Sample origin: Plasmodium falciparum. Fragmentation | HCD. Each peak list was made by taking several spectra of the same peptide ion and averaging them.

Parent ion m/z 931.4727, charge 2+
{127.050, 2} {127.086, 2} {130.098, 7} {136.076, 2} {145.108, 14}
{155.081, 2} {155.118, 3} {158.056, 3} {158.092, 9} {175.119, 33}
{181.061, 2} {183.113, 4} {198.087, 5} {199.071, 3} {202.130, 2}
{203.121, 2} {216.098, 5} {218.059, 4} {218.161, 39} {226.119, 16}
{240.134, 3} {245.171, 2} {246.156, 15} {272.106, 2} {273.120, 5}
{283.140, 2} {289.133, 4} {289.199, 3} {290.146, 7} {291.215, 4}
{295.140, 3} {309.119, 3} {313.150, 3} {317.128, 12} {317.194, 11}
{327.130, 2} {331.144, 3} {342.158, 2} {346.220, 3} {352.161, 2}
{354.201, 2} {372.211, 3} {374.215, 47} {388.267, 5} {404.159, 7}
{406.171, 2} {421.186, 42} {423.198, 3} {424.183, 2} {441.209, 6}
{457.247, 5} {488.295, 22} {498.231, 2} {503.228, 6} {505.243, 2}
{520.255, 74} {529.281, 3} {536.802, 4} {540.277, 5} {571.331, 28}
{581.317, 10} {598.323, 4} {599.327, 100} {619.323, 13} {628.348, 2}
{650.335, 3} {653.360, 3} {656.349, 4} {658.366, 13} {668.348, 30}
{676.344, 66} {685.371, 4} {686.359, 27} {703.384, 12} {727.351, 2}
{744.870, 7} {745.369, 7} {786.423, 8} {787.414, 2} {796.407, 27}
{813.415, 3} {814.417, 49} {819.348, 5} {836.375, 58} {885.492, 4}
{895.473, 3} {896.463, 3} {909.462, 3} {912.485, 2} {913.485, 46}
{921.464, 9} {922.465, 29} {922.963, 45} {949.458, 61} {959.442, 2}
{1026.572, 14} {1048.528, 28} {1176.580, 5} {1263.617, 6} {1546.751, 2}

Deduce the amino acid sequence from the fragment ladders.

The precursor ion at m/z 931.4727 carries charge 2+, so its neutral mass is 1860.931 Da.

y-ion series, C-terminus onward, starting at 19.018 (water plus a proton):
y1 175.119: +156.101 = R
y2 290.146: +115.027 = D
y3 421.186: +131.040 = M
y4 520.255: +99.069 = V
y5 619.323: +99.068 = V
y6 676.344: +57.021 = G
y 836.375: +160.031 = a mass that would fit C + G
y 949.458: +113.083 = L/I
y 1048.528: +99.070 = V
y 1176.580: +128.052 = Q
y 1263.617: +87.037 = S
The whole peptide (MH+) lies 598.32 above the last y ion, matching a gap, not read here

b series, N-terminal end first, starting from the mass of a proton (1.007):
b1 246.156: +245.149 = T with the terminal +144.10
b2 317.194: +71.038 = A
b3 374.215: +57.021 = G
b5 599.327: +225.112 = a mass that would fit P + Q
b6 686.359: +87.032 = S
b7 814.417: +128.058 = Q
b8 913.485: +99.068 = V
b9 1026.572: +113.087 = L/I

Combined: [+144.1021]-TAG<gap 225.112>SQVL<gap 160.031>GVVMDR. These steps give only the mass of each gap. I and L are not distinguished.

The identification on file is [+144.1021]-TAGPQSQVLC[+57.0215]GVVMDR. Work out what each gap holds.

The gap of 225.112 is PQ, calculated 225.111.
The gap of 160.031 is C[+57.0215], calculated 160.031.
The whole peptide comes to 1860.931 Da, against 1860.931 measured.

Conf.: near certain, 99%
Fragment assignments:
internal GP-CO: 127.086
cleaved tag: 145.108
internal GP: 155.081
y1-NH3: 158.092
y1: 175.119
internal QS-H2O: 198.087
internal QS: 216.098
internal C[+57.0215]G: 218.059
a1: 218.161
internal PQ: 226.119
b1: 246.156
y2-NH3: 273.120
internal GPQ: 283.140
a2: 289.199
y2: 290.146
internal PQS-H2O: 295.140
internal PQS: 313.150
internal C[+57.0215]GV: 317.128
b2: 317.194
internal LC[+57.0215]G: 331.144
a3: 346.220
b3: 374.215
y3-NH3: 404.159
y3: 421.186
internal PQSQ: 441.209
y4-NH3: 503.228
y4: 520.255
internal PQSQV: 540.277
a5: 571.331
b5-H2O: 581.317
b5: 599.327
y5: 619.323
internal PQSQVL: 653.360
a6: 658.366
b6-H2O: 668.348
y6: 676.344
b6: 686.359
y13 2+: 744.870
y13 2+ 13C: 745.369
a7: 786.423
a7 13C: 787.414
b7-H2O: 796.407
b7: 814.417
y7-NH3: 819.348
y7: 836.375
a8: 885.492
b8-H2O: 895.473
b8-NH3: 896.463
b8: 913.485
prec-H2O 2+: 922.465
prec-NH3 2+: 922.963
y8: 949.458
b9: 1026.572
y9: 1048.528
y10: 1176.580
y11: 1263.617